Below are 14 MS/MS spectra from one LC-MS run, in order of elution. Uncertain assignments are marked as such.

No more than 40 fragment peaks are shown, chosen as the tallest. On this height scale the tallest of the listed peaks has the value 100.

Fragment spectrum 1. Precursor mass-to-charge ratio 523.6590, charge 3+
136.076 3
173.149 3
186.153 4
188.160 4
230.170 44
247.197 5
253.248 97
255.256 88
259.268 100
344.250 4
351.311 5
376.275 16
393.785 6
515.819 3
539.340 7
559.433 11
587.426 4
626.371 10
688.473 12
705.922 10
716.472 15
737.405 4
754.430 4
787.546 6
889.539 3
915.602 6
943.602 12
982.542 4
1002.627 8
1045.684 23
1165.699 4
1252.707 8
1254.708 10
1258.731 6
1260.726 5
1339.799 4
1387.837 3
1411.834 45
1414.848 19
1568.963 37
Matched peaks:
m/z 136.08: immonium Y
m/z 230.17: cleaved tag
m/z 376.28: y1
m/z 515.82: b5^2
m/z 539.34: y2
m/z 559.43: a1
m/z 587.43: b1
m/z 626.37: y3
m/z 688.47: a2
m/z 716.47: b2
m/z 737.41: y4-17
m/z 754.43: y4
m/z 787.55: a3
m/z 915.60: a4
m/z 943.60: b4
m/z 982.54: y6
m/z 1568.96: parent
Best candidate: [TMT6plex]-K[TMT6plex]Q[Deamidated]VQSYK[TMT6plex] (0.70)

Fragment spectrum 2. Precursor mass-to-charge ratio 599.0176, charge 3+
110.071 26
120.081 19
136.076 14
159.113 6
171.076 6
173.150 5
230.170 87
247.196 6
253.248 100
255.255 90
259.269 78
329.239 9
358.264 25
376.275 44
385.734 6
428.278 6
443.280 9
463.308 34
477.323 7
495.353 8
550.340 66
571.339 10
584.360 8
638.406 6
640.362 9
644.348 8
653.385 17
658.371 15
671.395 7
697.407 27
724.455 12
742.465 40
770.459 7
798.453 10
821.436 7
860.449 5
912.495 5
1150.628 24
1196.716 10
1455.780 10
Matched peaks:
m/z 120.08: immonium F
m/z 230.17: cleaved tag
m/z 358.26: b1
m/z 376.28: y1
m/z 385.73: b5^2
m/z 463.31: y2
m/z 550.34: y3
m/z 584.36: b3
m/z 653.39: b4-18
m/z 671.40: b4
m/z 697.41: y4
m/z 742.47: a5
m/z 770.46: b5
m/z 798.45: y5
m/z 912.50: y6
Best candidate: [TMT6plex]-KPESVLNTFSSK[TMT6plex] (0.55); K[TMT6plex]PESVLNTFSSK[TMT6plex] (0.45)

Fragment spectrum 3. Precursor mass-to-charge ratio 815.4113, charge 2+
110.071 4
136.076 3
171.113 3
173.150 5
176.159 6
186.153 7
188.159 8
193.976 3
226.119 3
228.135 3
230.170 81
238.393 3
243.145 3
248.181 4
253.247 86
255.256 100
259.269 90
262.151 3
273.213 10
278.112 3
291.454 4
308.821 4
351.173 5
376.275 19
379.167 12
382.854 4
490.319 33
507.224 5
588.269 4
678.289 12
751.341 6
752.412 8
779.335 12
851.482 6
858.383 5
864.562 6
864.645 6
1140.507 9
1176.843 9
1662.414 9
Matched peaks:
m/z 230.17: cleaved tag
m/z 351.17: a1
m/z 376.28: y1
m/z 379.17: b1
m/z 490.32: y2
m/z 507.22: b2
m/z 678.29: b4
m/z 751.34: a5
m/z 752.41: y4
m/z 779.34: b5
m/z 851.48: y5
m/z 1140.51: b8
Best candidate: [+229.1629]-C[+45.9877]QGNTVFDNK[+229.1629] (0.90)

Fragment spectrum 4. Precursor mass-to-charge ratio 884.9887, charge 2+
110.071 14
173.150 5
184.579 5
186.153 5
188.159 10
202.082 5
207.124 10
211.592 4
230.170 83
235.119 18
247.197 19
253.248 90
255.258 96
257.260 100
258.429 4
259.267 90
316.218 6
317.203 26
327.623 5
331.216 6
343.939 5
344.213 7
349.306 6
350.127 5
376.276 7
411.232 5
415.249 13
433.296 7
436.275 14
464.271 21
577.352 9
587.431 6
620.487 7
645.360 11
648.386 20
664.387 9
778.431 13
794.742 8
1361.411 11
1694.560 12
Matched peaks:
m/z 230.17: cleaved tag
m/z 317.20: b1
m/z 376.28: y1
m/z 433.30: y2
m/z 436.28: a2
m/z 464.27: b2
m/z 577.35: b3
m/z 648.39: y4
m/z 664.39: b4
m/z 778.43: b5
Best candidate: [TMT6plex]-SFLSNVQDSQGK[TMT6plex] picked at isotope +1 (0.99)

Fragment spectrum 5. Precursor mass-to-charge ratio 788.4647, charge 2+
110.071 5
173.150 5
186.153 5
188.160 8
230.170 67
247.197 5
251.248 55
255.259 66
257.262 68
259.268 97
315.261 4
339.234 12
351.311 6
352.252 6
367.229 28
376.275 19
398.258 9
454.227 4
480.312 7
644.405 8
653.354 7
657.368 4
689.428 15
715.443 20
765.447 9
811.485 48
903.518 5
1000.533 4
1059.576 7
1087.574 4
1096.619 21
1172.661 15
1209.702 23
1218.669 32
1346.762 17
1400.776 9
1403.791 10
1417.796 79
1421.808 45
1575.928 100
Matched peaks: -
Best candidate: no confident match

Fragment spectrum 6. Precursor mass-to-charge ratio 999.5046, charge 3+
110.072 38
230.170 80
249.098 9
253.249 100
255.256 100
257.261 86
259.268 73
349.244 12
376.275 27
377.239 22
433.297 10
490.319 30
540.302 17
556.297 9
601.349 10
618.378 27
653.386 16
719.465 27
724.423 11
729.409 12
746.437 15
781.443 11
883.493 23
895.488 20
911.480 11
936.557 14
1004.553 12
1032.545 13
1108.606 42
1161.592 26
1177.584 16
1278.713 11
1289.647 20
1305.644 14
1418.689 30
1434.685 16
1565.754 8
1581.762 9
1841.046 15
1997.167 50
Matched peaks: -
Best candidate: not identified

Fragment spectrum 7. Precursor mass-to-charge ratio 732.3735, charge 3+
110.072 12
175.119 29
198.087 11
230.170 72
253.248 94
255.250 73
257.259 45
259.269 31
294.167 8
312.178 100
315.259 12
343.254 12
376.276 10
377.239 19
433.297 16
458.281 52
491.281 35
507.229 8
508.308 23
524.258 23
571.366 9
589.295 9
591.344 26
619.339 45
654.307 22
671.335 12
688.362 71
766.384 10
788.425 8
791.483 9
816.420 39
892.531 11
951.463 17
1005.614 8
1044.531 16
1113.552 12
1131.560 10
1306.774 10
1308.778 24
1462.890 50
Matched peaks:
m/z 110.07: immonium H
m/z 175.12: y1
m/z 230.17: cleaved tag
m/z 294.17: y2-18
m/z 312.18: y2
m/z 315.26: a1
m/z 343.25: b1
m/z 507.23: y4-17
m/z 524.26: y4
m/z 671.34: b4-17
m/z 688.36: b4
m/z 766.38: y6
m/z 788.43: a5
m/z 816.42: b5
m/z 951.46: y8
m/z 1044.53: b7
m/z 1113.55: b8-18
m/z 1131.56: b8
Best candidate: [+229.1629]-LNQCQLDSINALEPDHR (0.90)

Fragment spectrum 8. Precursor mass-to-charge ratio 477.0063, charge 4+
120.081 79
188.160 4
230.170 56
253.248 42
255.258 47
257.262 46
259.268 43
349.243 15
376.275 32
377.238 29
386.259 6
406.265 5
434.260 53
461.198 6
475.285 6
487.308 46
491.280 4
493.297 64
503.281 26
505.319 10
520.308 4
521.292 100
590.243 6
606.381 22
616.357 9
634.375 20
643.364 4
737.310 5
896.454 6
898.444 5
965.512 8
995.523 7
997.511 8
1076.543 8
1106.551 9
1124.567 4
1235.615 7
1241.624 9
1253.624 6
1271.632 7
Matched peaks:
m/z 120.08: immonium F
m/z 230.17: cleaved tag
m/z 349.24: a1
m/z 376.28: y1
m/z 377.24: b1
m/z 406.27: a2
m/z 434.26: b2
m/z 493.30: a3
m/z 503.28: b3-18
m/z 521.29: b3
m/z 606.38: a4
m/z 634.38: b4
m/z 995.52: y7
m/z 1124.57: y8
m/z 1253.62: y9-18
m/z 1271.63: y9
Best candidate: [TMT6plex]-FGSLFEVGPSQEK[TMT6plex], carrying a sodium ion in place of a proton (+21.982 Da) at an undetermined site (0.90)

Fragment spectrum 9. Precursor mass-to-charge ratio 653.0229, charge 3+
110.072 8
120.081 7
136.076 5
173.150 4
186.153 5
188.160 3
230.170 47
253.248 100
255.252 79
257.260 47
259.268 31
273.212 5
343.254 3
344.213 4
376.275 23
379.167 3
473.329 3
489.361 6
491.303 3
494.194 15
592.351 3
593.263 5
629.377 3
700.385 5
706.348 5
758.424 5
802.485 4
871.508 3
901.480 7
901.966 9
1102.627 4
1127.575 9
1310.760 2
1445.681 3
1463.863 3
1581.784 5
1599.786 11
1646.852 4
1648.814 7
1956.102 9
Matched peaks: -
Best candidate: not identified

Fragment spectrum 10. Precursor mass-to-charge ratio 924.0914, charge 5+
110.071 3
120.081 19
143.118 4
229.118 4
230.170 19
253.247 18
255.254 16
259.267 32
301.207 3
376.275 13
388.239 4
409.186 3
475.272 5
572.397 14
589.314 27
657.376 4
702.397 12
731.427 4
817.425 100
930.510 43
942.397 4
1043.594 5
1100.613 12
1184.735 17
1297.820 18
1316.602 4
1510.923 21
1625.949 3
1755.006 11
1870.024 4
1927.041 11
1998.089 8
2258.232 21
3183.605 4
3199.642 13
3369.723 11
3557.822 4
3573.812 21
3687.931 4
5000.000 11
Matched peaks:
m/z 120.08: immonium F
m/z 229.12: LD internal
m/z 230.17: cleaved tag
m/z 301.21: b1
m/z 376.28: y1
m/z 388.24: b2
m/z 475.27: b3
m/z 572.40: y3
m/z 589.31: b4
m/z 702.40: b5
m/z 817.43: b6
m/z 930.51: b7
m/z 1043.59: b8
m/z 1100.61: b9
m/z 1184.74: y8
m/z 1297.82: y9
m/z 1510.92: y11
m/z 1625.95: y12
m/z 1755.01: y13
m/z 1870.02: y14
m/z 1927.04: y15
m/z 1998.09: y16
m/z 2258.23: y18
Best candidate: [TMT6plex]-ASSNLDLLGFGINAENNQRNFLAGDEDNVISQIQRPVK[TMT6plex] picked at isotope +1 (0.40); [TMT6plex]-ASSNLDLLGFGINAENNQRN[Deamidated]FLAGDEDNVISQIQRPVK[TMT6plex] (0.15); [TMT6plex]-ASSNLDLLGFGIN[Deamidated]AENNQRNFLAGDEDNVISQIQRPVK[TMT6plex] (0.15); [TMT6plex]-ASSNLDLLGFGINAEN[Deamidated]NQRNFLAGDEDNVISQIQRPVK[TMT6plex] (0.15)

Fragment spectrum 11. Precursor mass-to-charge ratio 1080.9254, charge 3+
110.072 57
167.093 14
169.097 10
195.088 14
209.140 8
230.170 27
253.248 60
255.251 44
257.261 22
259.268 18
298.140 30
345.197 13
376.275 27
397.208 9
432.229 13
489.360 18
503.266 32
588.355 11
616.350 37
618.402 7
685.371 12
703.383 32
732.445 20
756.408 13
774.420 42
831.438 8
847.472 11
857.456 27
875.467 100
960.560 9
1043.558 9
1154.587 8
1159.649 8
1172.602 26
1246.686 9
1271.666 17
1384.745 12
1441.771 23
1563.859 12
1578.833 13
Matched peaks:
m/z 110.07: immonium H
m/z 167.09: GH-28 internal
m/z 169.10: PA internal
m/z 195.09: GH internal
m/z 230.17: cleaved tag
m/z 298.14: PAE internal
m/z 345.20: b1
m/z 376.28: y1
m/z 397.21: PAEV internal
m/z 432.23: b2
m/z 489.36: y2
m/z 503.27: b3
m/z 588.36: a4
m/z 616.35: b4
m/z 618.40: y3
m/z 685.37: b5-18
m/z 703.38: b5
m/z 732.45: y4
m/z 756.41: b6-18
m/z 774.42: b6
m/z 847.47: a7
m/z 857.46: b7-18
m/z 875.47: b7
m/z 960.56: y6
m/z 1043.56: b9
m/z 1154.59: b10-18
m/z 1159.65: y8
m/z 1172.60: b10
m/z 1246.69: y9
m/z 1271.67: b11
m/z 1384.75: b12
m/z 1441.77: b13
m/z 1563.86: y12
m/z 1578.83: b14
Best candidate: [TMT6plex]-DSAISATPAEVLGHVFGLSAQEVNELK[TMT6plex] (0.75)

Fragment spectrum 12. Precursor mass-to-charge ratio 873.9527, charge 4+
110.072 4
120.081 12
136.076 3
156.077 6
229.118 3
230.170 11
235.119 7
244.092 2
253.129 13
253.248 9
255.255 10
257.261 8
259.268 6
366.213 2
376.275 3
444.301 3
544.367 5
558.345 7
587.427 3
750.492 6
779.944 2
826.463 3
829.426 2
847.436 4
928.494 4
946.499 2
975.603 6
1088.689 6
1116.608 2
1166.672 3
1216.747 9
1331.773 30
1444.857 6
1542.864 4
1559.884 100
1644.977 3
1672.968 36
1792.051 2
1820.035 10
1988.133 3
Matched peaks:
m/z 110.07: immonium H
m/z 120.08: immonium F
m/z 136.08: immonium Y
m/z 156.08: y1
m/z 229.12: DL internal
m/z 230.17: cleaved tag
m/z 235.12: y2-18
m/z 244.09: QD internal
m/z 253.13: y2
m/z 366.21: y3
m/z 587.43: b1
m/z 750.49: b2
m/z 975.60: b4
m/z 1088.69: b5
m/z 1216.75: b6
m/z 1331.77: b7
m/z 1444.86: b8
m/z 1542.86: b9-17
m/z 1559.88: b9
m/z 1644.98: a10
m/z 1672.97: b10
m/z 1792.05: a11
m/z 1820.04: b11
m/z 1988.13: b13-18
Best candidate: [+229.1629]-K[+229.1629]YPQLQDLDLFVSC[+45.9877]VEINEGALM[+15.9949]LPH (0.90)

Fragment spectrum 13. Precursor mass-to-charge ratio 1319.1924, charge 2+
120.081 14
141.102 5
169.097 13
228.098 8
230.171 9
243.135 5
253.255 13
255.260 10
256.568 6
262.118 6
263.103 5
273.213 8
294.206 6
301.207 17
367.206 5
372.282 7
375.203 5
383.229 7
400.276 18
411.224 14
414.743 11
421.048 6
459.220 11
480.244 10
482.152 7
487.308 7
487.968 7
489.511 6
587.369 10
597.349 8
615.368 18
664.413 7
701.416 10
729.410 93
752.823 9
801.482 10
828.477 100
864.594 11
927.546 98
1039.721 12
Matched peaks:
m/z 120.08: immonium F
m/z 141.10: PA-28 internal
m/z 169.10: PA internal
m/z 230.17: cleaved tag
m/z 243.14: LE internal
m/z 262.12: NF internal
m/z 263.10: FD internal
m/z 273.21: a1
m/z 301.21: b1
m/z 372.28: a2
m/z 375.20: LNF internal
m/z 400.28: b2
m/z 411.22: PALE internal
m/z 487.31: b3
m/z 587.37: a4
m/z 615.37: b4
m/z 701.42: a5
m/z 729.41: b5
m/z 828.48: b6
m/z 927.55: b7
Best candidate: [TMT6plex]-AVSQNVVPALESVFFDLNFTPN (0.85)

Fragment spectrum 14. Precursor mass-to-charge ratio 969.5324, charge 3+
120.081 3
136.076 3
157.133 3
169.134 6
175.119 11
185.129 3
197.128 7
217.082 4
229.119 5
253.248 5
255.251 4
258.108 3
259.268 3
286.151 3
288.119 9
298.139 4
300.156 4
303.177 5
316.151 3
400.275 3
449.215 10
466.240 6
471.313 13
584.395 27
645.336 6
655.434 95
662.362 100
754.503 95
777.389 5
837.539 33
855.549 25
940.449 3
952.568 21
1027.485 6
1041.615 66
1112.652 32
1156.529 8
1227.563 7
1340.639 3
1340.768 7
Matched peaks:
m/z 136.08: immonium Y
m/z 157.13: IA-28 internal
m/z 169.13: PV-28 internal
m/z 175.12: y1
m/z 185.13: IA internal
m/z 197.13: PV internal
m/z 217.08: TD internal
m/z 229.12: LD internal
m/z 258.11: DAA internal
m/z 286.15: y3-17
m/z 288.12: TDA internal
m/z 298.14: VTD-18 internal
m/z 300.16: ALD internal
m/z 303.18: y3
m/z 316.15: VTD internal
m/z 400.28: b2
m/z 449.22: y4-17
m/z 466.24: y4
m/z 471.31: b3
m/z 584.40: b4
m/z 645.34: y6-17
m/z 655.43: b5
m/z 662.36: y6
m/z 754.50: b6
m/z 777.39: y7
m/z 837.54: b7-18
m/z 855.55: b7
m/z 940.45: y8
m/z 952.57: b8-18
m/z 1027.49: y9
m/z 1041.62: b9
m/z 1112.65: b10
m/z 1156.53: y10
m/z 1227.56: y11
m/z 1340.64: y12
m/z 1340.77: b12
Best candidate: [TMT6plex]-GIALAVTDAALDLILAESYDPVYGAR (0.99)

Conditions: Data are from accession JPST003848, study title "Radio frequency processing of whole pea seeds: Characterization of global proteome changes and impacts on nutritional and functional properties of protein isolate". Species: Lathyrus oleraceus subsp. oleraceus. Conditions of this sample: material: seed protein isolate. The peptides come from proteins digested with trypsin. For these measurements the instrument was Q Exactive.